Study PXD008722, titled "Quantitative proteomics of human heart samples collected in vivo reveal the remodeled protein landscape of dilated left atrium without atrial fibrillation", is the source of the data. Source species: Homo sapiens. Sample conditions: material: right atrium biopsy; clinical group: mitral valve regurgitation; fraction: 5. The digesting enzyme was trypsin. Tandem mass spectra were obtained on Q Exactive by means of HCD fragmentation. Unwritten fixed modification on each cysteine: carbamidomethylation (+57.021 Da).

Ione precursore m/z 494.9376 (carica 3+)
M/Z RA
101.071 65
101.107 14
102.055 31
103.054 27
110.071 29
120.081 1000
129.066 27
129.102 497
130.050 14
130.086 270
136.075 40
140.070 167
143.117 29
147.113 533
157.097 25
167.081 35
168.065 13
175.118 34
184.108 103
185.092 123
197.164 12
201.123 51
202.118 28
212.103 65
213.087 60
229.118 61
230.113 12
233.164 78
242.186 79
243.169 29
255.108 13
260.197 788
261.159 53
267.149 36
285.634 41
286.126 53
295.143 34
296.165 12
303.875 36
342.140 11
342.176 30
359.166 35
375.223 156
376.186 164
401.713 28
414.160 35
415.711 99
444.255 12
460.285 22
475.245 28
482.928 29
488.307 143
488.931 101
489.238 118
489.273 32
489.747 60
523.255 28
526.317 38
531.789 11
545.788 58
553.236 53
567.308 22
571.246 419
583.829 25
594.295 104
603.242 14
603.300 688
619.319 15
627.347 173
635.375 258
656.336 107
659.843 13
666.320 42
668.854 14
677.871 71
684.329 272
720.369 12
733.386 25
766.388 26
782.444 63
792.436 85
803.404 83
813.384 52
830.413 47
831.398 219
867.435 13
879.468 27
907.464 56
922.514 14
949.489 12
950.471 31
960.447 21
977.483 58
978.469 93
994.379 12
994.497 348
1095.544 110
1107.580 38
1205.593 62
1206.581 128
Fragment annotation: y1+ +K = 147.113; y2+ +L = 260.197; y3+ +D = 375.223; y4+ +L = 488.307; y5+ +F = 635.375; y6+ +F = 782.444; y8++ +RL = 526.317; y9++ +D = 583.829; y10++ +S = 627.347; y11++ +T = 677.871; b2+ +QT = 230.113; y1-H2O+ = 129.102; y1-NH3+ = 130.086; y2-H2O+ = 242.186; y2-NH3+ = 243.169; b2-H2O+ = 212.103; b2-NH3+ = 213.087; b4-H2O+ = 414.160; b5-NH3+ = 571.246; b5-H2O++ = 285.634; b5-NH3++ = 286.126; b6-NH3+ = 684.329; b6-H2O++ = 342.176; b7-H2O+ = 830.413; b7-NH3+ = 831.398; b7-H2O++ = 415.711; b8-H2O+ = 977.483; b8-NH3+ = 978.469; b9-H2O++ = 545.788; b10-H2O+ = 1205.593; b10-NH3+ = 1206.581; b10-H2O++ = 603.300; b11-H2O++ = 659.843; a1+ = 101.071; a2+ = 202.118; precursor-H2O+++ = 488.931; int(LD-CO) = 201.123; int(LD) = 229.118; int(LF-CO) = 233.164; int(LF) = 261.159; int(FF-CO) = 267.149; int(FF) = 295.143; int(SDR) = 359.166; int(FLD) = 376.186; int(FLDL) = 489.273; int(FFLD) = 523.255; K immonium = 101.107; F immonium = 120.081
Suggested sequence: QTSDRLFFLDLK
Assignment confidence: very strong, 99%
Modifications: none
Molecular formula: C68H107N17O20
Calculated mass: 1481.7878 Da
Error: +2.1 ppm
Explained intensity: 75%
Protein's organism: Homo sapiens
Observed mass: 1481.791 Da